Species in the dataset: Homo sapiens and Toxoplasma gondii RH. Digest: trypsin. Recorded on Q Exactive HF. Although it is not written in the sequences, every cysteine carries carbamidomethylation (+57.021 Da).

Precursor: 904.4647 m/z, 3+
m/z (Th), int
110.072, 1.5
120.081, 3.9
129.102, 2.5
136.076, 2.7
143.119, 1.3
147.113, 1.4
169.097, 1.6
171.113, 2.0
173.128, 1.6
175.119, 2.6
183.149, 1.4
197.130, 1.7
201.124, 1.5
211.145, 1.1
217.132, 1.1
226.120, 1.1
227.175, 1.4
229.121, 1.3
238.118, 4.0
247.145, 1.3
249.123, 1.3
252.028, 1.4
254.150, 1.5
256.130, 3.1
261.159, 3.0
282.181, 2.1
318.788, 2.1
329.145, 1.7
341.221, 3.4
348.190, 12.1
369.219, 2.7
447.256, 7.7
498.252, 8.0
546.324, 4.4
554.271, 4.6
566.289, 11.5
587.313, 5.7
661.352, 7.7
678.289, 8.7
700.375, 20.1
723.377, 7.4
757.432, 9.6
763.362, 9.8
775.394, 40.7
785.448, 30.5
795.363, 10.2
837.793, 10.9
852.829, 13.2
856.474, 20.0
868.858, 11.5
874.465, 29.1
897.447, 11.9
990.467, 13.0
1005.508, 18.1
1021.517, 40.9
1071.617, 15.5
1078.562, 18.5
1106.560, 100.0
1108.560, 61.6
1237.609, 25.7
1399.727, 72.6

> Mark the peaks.
b10 = 1106.560, y11 = 1108.560, y8 = 775.394, y9 = 874.465, y12 = 1237.609, a10 = 1078.562, b9 = 1005.508, y4 = 348.190, b7 = 795.363, int(PASLE) = 498.252, y7 = 661.352, y5 = 447.256, y6 = 546.324, int(PAS-H2O) = 238.118, immonium F = 120.081, int(PAS) = 256.130, y3 = 261.159, immonium Y = 136.076, y1-H2O = 129.102, int(VND) = 329.145, int(SL-CO) = 173.128, int(PA) = 169.097, int(SL) = 201.124, y1 = 147.113, int(PL-CO) = 183.149, int(FV) = 247.145, int(PL) = 211.145

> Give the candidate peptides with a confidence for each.
KYEVMSGPLTPASLESFVNDVVSGGK
Confidence in the match: 99%

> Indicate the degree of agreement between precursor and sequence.
The deviation from the calculated m/z of 904.4581 is +7.3 ppm.

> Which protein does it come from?
DnaJ domain-containing protein (BN1205_044750, V4ZD10, Toxoplasma gondii), residues 608 to 633.

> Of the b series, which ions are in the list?
b7, b9 and b10.

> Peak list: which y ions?
y1, y3, y4, y5, y6, y7, y8, y9, y11 and y12.